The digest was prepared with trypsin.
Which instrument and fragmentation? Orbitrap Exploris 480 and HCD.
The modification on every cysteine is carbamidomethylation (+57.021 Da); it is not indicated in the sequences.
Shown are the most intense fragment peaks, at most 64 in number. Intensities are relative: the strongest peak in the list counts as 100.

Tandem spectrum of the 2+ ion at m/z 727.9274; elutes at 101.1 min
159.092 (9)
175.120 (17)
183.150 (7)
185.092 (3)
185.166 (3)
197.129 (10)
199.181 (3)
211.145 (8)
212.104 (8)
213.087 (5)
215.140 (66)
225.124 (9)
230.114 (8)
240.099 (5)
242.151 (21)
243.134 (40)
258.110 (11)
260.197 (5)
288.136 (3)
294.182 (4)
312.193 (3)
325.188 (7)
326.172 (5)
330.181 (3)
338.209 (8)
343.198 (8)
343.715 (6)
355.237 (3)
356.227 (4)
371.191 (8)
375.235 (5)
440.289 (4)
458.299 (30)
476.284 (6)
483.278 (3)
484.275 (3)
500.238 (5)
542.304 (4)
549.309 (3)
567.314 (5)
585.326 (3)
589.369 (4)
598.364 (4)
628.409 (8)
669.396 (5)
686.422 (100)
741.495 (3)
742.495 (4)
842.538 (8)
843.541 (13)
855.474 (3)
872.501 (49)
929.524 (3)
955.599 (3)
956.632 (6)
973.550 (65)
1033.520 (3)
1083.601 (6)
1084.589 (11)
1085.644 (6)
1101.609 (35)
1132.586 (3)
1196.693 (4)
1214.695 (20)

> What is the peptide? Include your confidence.
LEQEITLGIPTLK, probability 99%

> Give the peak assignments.
215.140	a2
243.134	b2
458.299	y4
225.124	b2-H2O
842.538	y8
371.191	b3
343.198	a3
628.409	y6
260.197	y2
500.238	b4
294.182	int(IPT-H2O)
440.289	y4-H2O
741.495	y7
312.193	int(IPT)